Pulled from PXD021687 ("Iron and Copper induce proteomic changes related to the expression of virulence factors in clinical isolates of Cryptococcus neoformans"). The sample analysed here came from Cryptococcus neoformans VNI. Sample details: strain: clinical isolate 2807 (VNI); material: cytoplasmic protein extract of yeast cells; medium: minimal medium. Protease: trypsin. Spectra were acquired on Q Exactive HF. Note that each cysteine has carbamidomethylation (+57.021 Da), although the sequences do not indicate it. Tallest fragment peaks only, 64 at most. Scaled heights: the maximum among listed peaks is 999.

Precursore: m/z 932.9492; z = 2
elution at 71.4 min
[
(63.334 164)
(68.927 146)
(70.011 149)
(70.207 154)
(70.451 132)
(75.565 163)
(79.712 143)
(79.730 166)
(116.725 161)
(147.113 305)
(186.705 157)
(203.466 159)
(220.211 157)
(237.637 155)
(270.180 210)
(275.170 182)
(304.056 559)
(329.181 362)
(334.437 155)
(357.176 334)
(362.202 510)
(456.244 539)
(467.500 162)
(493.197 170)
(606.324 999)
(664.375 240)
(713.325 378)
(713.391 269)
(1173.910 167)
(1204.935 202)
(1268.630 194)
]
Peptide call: GEGLVVHSM[Oxidation]FGEPFSQK
How sure: 90%
Chemical formula: C83H125N21O26S
Protein: S-methyl-5'-thioadenosine phosphorylase (CNAG_00165, J9VDD8)
Position in protein: 154-170
Precursor neutral mass: 1863.884 Da
Stretches of unproven order: G1-L4, V6-E12, P13-F14
Peak identities:
ion	m/z
y1	147.113
int. GLV	270.180
y2	275.170
a4	329.181
b4	357.176
y3	362.202
b5	456.244
y5	606.324